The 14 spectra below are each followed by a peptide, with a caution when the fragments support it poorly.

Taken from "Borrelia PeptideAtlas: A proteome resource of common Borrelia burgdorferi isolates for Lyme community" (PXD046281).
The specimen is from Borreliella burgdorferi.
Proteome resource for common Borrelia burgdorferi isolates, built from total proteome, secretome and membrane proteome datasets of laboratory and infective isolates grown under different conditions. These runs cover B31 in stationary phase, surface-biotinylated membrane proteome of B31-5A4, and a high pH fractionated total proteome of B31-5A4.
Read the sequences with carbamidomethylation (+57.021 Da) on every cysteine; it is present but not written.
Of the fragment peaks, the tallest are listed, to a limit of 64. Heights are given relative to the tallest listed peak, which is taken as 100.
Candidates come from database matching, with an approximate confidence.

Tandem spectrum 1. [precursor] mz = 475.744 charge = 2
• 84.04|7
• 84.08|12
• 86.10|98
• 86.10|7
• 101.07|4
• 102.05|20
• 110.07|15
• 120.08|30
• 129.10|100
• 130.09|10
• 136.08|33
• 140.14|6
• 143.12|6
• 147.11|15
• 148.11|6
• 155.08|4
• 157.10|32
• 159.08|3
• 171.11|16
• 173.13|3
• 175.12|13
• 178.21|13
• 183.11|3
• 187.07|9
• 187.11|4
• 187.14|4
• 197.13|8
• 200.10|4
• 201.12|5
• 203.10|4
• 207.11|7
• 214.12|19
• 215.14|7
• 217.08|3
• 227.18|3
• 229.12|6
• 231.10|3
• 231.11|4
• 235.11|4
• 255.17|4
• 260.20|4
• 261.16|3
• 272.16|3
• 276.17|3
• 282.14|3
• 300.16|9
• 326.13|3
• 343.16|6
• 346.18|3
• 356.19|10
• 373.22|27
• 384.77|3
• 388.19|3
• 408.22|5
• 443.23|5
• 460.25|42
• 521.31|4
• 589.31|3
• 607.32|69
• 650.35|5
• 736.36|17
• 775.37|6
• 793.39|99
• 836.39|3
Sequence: [Acetyl]-LGEFSPTR isolated at M+2, very likely
Share of listed intensity explained: 53%
Fragment assignments:
- y7, 793.39
- imm L/I, 86.10
- y5, 607.32
- y4, 460.25
- imm F, 120.08
- y3, 373.22
- imm E, 102.05
- y6, 736.36
- y1, 175.12
- y3-NH3, 356.19
- internal-GE, 187.07
- imm E-H2O, 84.04
- internal-FS-CO, 207.11
- y7-H2O, 775.37
- y4-NH3, 443.23
- internal-FS, 235.11
- internal-GE-CO, 159.08
- y5-H2O, 589.31
- y7-H2O²⁺, 388.19
- y2, 276.17

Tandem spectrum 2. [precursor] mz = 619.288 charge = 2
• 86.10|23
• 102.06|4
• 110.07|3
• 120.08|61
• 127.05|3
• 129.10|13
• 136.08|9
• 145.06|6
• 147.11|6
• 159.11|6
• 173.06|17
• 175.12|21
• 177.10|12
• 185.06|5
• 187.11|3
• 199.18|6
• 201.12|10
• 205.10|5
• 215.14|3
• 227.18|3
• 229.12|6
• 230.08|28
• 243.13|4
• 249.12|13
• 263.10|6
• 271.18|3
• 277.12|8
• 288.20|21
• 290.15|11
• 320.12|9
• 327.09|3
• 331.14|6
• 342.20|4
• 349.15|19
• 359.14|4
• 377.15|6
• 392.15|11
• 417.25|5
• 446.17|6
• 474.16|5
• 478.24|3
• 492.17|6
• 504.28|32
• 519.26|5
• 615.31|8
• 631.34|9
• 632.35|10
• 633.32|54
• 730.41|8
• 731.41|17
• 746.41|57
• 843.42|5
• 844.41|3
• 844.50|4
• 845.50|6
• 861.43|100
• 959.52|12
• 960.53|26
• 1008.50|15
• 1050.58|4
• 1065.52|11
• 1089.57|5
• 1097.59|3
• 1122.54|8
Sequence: N[Deamidated]GGFDLESEIR, near certain
Share of listed intensity explained: 71%
Fragment assignments:
- y7, 861.43
- imm F, 120.08
- y6, 746.41
- y5, 633.32
- y4, 504.28
- b3, 230.08
- imm L/I, 86.10
- y2, 288.20
- y1, 175.12
- a4, 349.15
- b2, 173.06
- y8, 1008.50
- internal-GF-CO, 177.10
- y9, 1065.52
- internal-DL-CO, 201.12
- internal-GFD, 320.12
- y5-H2O, 615.31
- y10, 1122.54
- internal-DL, 229.12
- a2, 145.06
- internal-FD, 263.10
- b4, 377.15
- b5, 492.17
- internal-GF, 205.10
- b5-H2O, 474.16
- y3, 417.25
- y7-H2O, 843.42
- internal-LE, 243.13
- imm E, 102.06
- b4-H2O, 359.14
- y2-NH3, 271.18
- internal-LE-CO, 215.14
- y7-NH3, 844.41

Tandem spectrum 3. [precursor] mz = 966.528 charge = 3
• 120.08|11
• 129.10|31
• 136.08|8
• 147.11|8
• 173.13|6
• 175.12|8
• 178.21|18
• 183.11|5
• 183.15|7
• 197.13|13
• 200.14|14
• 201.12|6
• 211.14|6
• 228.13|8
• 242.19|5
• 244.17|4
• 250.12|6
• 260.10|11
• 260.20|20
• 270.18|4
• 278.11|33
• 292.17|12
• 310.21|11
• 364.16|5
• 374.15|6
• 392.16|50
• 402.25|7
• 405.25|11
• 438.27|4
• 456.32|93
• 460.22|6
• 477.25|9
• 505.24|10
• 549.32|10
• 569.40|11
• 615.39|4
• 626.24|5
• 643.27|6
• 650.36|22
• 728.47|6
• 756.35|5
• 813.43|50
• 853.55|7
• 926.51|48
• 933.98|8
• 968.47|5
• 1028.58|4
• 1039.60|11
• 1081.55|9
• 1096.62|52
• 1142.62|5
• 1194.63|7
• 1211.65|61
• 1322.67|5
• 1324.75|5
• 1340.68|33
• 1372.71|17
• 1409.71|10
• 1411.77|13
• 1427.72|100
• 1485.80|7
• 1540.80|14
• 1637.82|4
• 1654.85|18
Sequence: YKLPILNGENTEISIDENGNIIPVIK isolated at M+1, very likely
Share of listed intensity explained: 28%
Fragment assignments:
- y4, 456.32
- y1-H2O, 129.10
- y2, 260.20
- b12, 1372.71
- y13, 1411.77
- b2, 292.17
- y5, 569.40
- internal-IPV, 310.21
- b3, 405.25
- y1, 147.11
- imm Y, 136.08
- y11-NH3, 1194.63
- b13, 1485.80
- y8, 853.55
- b6, 728.47
- y2-H2O, 242.19
- b10, 1142.62
- y12, 1324.75
- b9, 1028.58
- b5, 615.39
- internal-PILN, 438.27

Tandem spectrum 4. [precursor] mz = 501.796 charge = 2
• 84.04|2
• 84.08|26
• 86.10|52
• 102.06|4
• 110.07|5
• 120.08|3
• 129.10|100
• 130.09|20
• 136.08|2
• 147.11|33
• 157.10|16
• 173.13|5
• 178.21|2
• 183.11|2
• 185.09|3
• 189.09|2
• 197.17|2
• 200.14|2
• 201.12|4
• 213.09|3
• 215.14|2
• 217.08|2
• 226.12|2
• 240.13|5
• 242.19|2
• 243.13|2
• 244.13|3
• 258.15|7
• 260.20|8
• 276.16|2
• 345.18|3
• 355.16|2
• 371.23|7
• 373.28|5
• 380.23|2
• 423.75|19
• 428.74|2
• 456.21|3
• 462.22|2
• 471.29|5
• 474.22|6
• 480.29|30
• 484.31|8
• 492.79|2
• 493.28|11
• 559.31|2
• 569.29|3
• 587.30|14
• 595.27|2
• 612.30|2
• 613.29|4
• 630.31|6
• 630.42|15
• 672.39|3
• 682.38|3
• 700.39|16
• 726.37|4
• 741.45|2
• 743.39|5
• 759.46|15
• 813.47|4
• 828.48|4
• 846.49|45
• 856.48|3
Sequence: [Acetyl]-LSEKELLK isolated at M+1, very likely
Share of listed intensity explained: 68%
Fragment assignments:
- y1-H2O, 129.10
- imm L/I, 86.10
- y7, 846.49
- y1, 147.11
- imm K-NH3, 84.08
- y1-NH3, 130.09
- y7²⁺, 423.75
- y6, 759.46
- y5, 630.42
- y2, 260.20
- y4-H2O, 484.31
- internal-EK, 258.15
- y6-H2O²⁺, 371.23
- internal-SEKE, 474.22
- y3, 373.28
- internal-EK-H2O, 240.13
- y7-H2O, 828.48
- imm E, 102.06
- internal-SEK, 345.18
- b2, 243.13
- internal-SE, 217.08
- y6-H2O, 741.45
- y2-H2O, 242.19
- a2, 215.14
- y6²⁺, 380.23
- imm E-H2O, 84.04
- internal-SE-CO, 189.09

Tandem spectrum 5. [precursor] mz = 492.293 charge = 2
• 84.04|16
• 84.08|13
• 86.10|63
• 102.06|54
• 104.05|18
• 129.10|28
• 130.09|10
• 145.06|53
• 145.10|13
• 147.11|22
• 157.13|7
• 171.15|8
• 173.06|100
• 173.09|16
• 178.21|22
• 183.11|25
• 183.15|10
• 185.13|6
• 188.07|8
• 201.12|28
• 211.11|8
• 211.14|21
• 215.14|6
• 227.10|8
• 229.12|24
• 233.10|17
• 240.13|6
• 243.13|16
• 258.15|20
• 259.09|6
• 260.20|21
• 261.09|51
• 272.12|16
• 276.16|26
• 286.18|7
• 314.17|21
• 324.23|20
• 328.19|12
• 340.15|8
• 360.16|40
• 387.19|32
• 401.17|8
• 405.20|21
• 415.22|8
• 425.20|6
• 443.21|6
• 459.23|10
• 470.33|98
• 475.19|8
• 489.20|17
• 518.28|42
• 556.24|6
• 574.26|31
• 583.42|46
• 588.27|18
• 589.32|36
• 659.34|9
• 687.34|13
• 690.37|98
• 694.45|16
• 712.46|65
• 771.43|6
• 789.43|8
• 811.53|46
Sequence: [Acetyl]-EVELPLLK isolated at M+1, very likely
Share of listed intensity explained: 35%
Fragment assignments:
- y4, 470.33
- y6, 712.46
- imm L/I, 86.10
- imm E, 102.06
- y5, 583.42
- y7, 811.53
- y1-H2O, 129.10
- y1, 147.11
- y2, 260.20
- internal-LPL, 324.23
- y6-H2O, 694.45
- imm E-H2O, 84.04
- a2, 243.13
- imm K-NH3, 84.08
- y1-NH3, 130.09

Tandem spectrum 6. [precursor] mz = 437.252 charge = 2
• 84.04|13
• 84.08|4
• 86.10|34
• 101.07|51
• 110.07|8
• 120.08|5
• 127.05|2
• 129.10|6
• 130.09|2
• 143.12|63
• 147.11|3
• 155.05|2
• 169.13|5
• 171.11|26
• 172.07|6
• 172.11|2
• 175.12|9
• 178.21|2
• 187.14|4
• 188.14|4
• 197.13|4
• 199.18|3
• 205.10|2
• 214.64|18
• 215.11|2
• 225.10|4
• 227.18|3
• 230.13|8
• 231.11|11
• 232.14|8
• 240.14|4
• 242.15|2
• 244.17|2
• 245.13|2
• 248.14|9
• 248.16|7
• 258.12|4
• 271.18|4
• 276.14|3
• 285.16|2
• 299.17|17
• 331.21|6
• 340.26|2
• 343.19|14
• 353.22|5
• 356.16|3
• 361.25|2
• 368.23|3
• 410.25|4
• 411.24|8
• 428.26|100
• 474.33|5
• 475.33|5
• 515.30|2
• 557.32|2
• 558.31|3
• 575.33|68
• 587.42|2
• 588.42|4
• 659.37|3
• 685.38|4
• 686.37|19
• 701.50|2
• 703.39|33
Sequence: no reliable match

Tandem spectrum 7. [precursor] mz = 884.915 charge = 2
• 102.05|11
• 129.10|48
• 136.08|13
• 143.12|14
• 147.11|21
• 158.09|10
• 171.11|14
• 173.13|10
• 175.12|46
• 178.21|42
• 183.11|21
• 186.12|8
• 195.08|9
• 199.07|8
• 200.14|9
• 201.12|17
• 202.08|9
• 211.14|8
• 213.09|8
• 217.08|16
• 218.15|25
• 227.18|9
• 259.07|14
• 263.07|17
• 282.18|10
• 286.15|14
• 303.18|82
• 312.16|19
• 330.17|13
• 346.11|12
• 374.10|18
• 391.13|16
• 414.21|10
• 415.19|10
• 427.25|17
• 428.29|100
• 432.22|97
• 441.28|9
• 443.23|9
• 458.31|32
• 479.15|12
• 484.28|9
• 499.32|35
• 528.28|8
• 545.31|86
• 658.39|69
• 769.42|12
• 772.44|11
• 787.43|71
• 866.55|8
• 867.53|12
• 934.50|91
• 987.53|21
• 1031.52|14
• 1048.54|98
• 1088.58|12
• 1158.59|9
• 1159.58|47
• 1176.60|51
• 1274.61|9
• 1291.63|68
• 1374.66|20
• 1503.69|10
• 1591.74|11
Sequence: ISEM[Oxidation]DQNFEIIEQR isolated at M+1, near certain
Share of listed intensity explained: 67%
Fragment assignments:
- y8, 1048.54
- y3, 432.22
- y7, 934.50
- y4, 545.31
- y2, 303.18
- y6, 787.43
- y5, 658.39
- y10, 1291.63
- y9, 1176.60
- y9-NH3, 1159.58
- y1, 175.12
- b2-H2O, 183.11
- y11-CH4SO, 1374.66
- b3-H2O, 312.16
- b2, 201.12
- internal-M[Oxidation]D, 263.07
- internal-M[Oxidation]DQ, 391.13
- internal-SE, 217.08
- y2-NH3, 286.15
- y8-NH3, 1031.52
- b3, 330.17
- y6-H2O, 769.42
- internal-SEM[Oxidation]D, 479.15
- imm E, 102.05
- y3-H2O, 414.21
- y3-NH3, 415.19
- a2, 173.13
- y12-CH4SO, 1503.69
- y1-NH3, 158.09
- internal-II, 227.18
- y10-NH3, 1274.61
- internal-IIEQ, 484.28
- y9-H2O, 1158.59
- y4-NH3, 528.28
- internal-SE-H2O, 199.07

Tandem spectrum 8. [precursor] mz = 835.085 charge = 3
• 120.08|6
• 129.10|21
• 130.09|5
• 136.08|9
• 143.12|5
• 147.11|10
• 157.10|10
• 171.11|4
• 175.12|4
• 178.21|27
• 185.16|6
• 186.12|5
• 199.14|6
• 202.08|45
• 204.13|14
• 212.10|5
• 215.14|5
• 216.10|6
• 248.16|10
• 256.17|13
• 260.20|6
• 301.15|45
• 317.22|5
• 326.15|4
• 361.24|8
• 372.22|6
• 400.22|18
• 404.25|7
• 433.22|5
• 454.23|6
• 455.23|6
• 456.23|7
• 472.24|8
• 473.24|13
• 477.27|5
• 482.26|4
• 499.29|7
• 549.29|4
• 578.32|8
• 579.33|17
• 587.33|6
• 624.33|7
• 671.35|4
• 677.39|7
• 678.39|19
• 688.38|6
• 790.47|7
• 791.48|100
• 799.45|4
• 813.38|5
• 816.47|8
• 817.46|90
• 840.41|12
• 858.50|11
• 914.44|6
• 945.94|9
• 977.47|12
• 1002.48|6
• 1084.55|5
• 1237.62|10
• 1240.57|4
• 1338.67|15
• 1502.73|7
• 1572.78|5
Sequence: SNVVVIGGGM[Oxidation]AYTFLHSEGYSIGK isolated at M+1, near certain
Share of listed intensity explained: 37%
Fragment assignments:
- b2, 202.08
- b3, 301.15
- y1-H2O, 129.10
- b4, 400.22
- y12, 1338.67
- y2, 204.13
- y8, 840.41
- y9, 977.47
- y1, 147.11
- y11, 1237.62
- y18²⁺, 945.94
- imm Y, 136.08
- y6, 624.33
- y4, 404.25
- b5, 499.29
- a4, 372.22
- y19²⁺, 1002.48
- imm F, 120.08
- y14, 1572.78
- y3, 317.22
- y2-H2O, 186.12
- y1-NH3, 130.09
- b5-NH3, 482.26

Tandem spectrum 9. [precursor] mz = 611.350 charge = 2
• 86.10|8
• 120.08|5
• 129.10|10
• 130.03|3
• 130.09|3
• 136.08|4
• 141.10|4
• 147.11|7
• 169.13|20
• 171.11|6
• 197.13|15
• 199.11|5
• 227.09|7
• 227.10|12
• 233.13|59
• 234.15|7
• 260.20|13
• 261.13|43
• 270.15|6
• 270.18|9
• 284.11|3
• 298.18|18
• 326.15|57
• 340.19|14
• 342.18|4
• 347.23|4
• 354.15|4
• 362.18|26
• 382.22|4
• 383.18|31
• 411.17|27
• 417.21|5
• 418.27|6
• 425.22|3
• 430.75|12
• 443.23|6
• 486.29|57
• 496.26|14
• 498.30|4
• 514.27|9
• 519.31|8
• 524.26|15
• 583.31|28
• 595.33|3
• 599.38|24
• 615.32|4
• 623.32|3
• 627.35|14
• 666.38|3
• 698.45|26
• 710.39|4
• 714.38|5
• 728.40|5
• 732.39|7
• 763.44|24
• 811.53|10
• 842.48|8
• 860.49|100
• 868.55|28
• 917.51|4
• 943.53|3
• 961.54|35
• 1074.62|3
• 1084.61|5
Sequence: no peptide assigned

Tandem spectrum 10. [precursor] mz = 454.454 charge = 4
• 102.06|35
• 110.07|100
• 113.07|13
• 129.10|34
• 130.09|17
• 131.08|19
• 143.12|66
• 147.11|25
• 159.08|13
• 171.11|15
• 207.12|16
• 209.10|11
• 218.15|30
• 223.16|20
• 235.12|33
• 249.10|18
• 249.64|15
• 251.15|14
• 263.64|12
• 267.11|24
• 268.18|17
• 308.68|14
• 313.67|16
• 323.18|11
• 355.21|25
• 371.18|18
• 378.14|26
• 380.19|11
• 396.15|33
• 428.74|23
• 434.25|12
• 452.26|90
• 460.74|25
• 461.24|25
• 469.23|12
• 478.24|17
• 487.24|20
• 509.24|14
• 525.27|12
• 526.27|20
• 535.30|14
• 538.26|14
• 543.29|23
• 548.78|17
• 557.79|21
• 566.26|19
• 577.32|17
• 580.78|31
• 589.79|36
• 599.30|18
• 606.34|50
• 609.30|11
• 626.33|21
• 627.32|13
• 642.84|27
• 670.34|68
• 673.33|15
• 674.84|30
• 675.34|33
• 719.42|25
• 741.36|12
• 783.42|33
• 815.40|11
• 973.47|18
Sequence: IN[Deamidated]GT[Phospho]GIEEHIAM[Oxidation]PHAK, very likely
Share of listed intensity explained: 60%
Fragment assignments:
- imm H, 110.07
- y4, 452.26
- y6, 670.34
- y6-CH4SO, 606.34
- y10²⁺, 589.79
- imm E, 102.06
- y1-H2O, 129.10
- y7, 783.42
- y12²⁺ M+1, 675.34
- internal-EEH, 396.15
- y10-H2O²⁺, 580.78
- y12²⁺, 674.84
- y2, 218.15
- y12-CH4SO²⁺, 642.84
- internal-EEH-H2O, 378.14
- y1, 147.11
- y8²⁺ M+1, 461.24
- y3, 355.21
- y7-CH4SO, 719.42
- y8²⁺, 460.74
- y8-CH4SO²⁺, 428.74
- y10-CH4SO²⁺, 557.79
- y5, 599.30
- y1-NH3, 130.09
- internal-IEEH, 509.24
- y5-CH4SO, 535.30
- y9²⁺, 525.27
- internal-HIAM[Oxidation], 469.23
- y4-H2O, 434.25
- internal-EHI, 380.19

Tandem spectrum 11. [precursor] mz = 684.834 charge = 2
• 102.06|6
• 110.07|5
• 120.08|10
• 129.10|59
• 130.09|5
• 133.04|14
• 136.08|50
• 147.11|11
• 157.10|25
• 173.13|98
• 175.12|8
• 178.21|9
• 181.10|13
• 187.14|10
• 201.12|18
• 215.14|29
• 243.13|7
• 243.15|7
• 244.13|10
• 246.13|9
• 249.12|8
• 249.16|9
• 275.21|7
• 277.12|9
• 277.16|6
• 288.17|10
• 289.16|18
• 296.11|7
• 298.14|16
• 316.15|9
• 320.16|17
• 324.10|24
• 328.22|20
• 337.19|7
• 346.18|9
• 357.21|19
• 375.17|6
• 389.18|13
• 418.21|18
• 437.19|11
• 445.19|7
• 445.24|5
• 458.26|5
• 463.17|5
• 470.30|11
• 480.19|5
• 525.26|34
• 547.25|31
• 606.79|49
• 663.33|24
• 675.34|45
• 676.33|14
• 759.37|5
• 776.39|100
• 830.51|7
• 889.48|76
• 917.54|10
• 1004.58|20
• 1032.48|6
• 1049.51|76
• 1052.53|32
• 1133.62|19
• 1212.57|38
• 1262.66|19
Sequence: [Acetyl]-IYCLTKEEGGR isolated at M+1, very likely
Share of listed intensity explained: 52%
Fragment assignments:
- y7, 776.39
- y9, 1049.51
- y8, 889.48
- imm Y, 136.08
- y10²⁺, 606.79
- y6, 675.34
- y10, 1212.57
- y9²⁺, 525.26
- y5, 547.25
- internal-LT, 215.14
- internal-YC, 324.10
- y4, 418.21
- y3, 289.16
- imm C(cam), 133.04
- internal-YCL, 437.19
- internal-LT-CO, 187.14
- y1, 175.12
- internal-YC-CO, 296.11
- y9-NH3, 1032.48
- imm E, 102.06
- internal-CLT, 375.17
- y7-NH3, 759.37
- y8²⁺, 445.24

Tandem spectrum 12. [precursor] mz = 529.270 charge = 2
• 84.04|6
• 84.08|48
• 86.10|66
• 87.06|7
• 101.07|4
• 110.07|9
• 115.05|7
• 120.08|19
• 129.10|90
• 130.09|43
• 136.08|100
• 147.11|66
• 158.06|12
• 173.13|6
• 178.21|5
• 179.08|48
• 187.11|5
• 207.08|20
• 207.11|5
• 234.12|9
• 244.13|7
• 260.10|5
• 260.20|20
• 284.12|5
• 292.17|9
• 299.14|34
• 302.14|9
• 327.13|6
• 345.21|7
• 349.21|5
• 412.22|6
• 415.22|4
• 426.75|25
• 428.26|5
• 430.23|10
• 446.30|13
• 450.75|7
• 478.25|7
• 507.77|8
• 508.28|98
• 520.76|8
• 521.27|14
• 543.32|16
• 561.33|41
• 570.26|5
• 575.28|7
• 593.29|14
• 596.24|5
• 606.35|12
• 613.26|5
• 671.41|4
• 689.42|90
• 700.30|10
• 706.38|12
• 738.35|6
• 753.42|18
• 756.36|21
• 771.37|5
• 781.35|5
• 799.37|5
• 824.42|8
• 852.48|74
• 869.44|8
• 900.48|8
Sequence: [Acetyl]-NFFKETTK isolated at M+1, very likely
Share of listed intensity explained: 27%
Fragment assignments:
- y1-H2O, 129.10
- y1, 147.11
- imm K-NH3, 84.08
- y1-NH3, 130.09
- imm F, 120.08
- y6, 753.42
- y5, 606.35
- y7, 900.48
- y7²⁺, 450.75
- imm N, 87.06
- y4, 478.25
- imm E-H2O, 84.04
- y3, 349.21

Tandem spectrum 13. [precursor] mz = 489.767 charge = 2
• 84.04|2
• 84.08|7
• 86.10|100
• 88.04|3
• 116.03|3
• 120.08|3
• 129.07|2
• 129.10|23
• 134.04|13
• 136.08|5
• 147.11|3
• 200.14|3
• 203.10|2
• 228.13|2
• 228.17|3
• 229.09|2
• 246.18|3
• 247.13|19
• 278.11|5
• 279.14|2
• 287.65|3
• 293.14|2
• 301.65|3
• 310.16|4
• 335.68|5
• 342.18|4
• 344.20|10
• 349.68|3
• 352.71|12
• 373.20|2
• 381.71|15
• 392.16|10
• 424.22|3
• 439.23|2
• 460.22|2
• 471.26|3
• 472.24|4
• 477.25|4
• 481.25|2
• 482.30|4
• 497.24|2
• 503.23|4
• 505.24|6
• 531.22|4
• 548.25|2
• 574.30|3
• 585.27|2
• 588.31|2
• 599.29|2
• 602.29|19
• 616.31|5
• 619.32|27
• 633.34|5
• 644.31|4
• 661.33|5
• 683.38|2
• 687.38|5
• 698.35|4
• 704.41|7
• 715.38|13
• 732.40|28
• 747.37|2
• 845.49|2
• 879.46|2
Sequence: not identified

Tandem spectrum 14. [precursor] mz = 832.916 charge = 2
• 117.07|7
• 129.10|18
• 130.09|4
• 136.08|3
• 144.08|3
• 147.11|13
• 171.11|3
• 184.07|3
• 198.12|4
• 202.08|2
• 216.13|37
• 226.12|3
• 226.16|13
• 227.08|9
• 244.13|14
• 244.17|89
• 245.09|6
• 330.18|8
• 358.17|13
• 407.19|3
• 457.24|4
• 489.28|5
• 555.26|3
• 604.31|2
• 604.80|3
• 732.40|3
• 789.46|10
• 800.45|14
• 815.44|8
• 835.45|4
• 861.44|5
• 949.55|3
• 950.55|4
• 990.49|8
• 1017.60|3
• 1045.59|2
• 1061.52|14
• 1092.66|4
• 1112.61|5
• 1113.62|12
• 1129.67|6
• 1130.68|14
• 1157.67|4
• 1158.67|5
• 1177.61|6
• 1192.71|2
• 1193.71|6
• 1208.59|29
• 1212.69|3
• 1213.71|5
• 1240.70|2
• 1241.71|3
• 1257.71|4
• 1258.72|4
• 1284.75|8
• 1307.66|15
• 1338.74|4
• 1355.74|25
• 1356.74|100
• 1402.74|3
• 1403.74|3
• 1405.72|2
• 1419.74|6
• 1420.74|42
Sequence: [Acetyl]-SN[Deamidated]IVFAEEKDNTVR, very likely
Share of listed intensity explained: 22%
Fragment assignments:
- y12, 1420.74
- y10, 1208.59
- y11, 1307.66
- b9, 1061.52
- internal-KDN, 358.17
- y8, 990.49
- y4, 489.28
- y7, 861.44
- y6, 732.40
- y12-NH3, 1403.74
- y10²⁺, 604.80
- y12-H2O, 1402.74
- b5, 604.31